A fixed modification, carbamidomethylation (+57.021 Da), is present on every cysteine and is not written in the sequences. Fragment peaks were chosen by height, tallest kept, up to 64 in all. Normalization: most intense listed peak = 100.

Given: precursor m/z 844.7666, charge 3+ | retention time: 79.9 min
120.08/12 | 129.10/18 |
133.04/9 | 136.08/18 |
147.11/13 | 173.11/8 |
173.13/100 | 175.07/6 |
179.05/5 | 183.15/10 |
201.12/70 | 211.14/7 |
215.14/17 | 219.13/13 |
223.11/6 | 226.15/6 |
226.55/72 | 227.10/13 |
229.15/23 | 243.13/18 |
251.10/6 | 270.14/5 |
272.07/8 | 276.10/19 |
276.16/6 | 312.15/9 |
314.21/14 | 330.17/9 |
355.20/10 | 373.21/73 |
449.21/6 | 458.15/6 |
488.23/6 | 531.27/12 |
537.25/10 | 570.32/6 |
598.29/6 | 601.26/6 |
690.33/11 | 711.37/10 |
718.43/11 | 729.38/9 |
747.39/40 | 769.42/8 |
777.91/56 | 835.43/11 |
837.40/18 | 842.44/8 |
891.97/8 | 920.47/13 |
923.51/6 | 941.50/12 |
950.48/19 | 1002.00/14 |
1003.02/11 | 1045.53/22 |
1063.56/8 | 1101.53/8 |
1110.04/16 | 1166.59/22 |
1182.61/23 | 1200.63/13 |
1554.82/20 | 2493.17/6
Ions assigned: 147.11 (y1); 276.16 (y2); 373.21 (y3); 488.23 (y4); 690.33 (y6); 837.40 (y7); 950.48 (y8); 1063.56 (y9); 1200.63 (y10); 729.38 (y12++); 1554.82 (y13); 777.91 (y13++); 835.43 (y14++); 891.97 (y15++); 920.47 (y16++); 1002.00 (y17++); 1045.53 (y18++); 1110.04 (y19++); 1166.59 (y20++); 201.12 (b2); 314.21 (b3); 129.10 (y1-H2O); 355.20 (y3-H2O); 1182.61 (y10-H2O); 1101.53 (y19-NH3++); 173.13 (a2); 215.14 (internal LE-CO); 223.11 (internal SY-CO); 226.15 (internal PK); 227.10 (internal PE); 243.13 (internal LE); 251.10 (internal SY); 312.15 (internal LES-H2O); 330.17 (internal LES); 449.21 (internal YGLD); 718.43 (internal PKEHLI); 120.08 (F immonium); 136.08 (Y immonium)
Peptide call: SILESYGLDPKEHLIFTTDPEK
Confidence: secure, 99%
Runners-up: none
Mods: none
Elemental formula: C115H178N26O38
Theoretical neutral mass: 2531.2795 Da
Explained intensity: 69%
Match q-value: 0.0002
Protein: Glucose-6-phosphate isomerase (pgi, A0ABX5QRV3)
Residues: 154-175
Species: Fervidobacterium changbaicum
Order not fixed by the main ion series: S1-I2, K11-E12

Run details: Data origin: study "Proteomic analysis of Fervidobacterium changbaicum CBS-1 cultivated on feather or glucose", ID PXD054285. This one is from Fervidobacterium changbaicum. Bead-beating protein extraction, short SDS-PAGE migration, single band excision, cysteine alkylation, trypsin digestion; Exploris 480 data-dependent acquisition, label-free spectral counting. Sample details: strain: CBS-1; genome: CP026721. Enzyme used for proteolysis: trypsin. The instrument in this experiment was Orbitrap Exploris 480.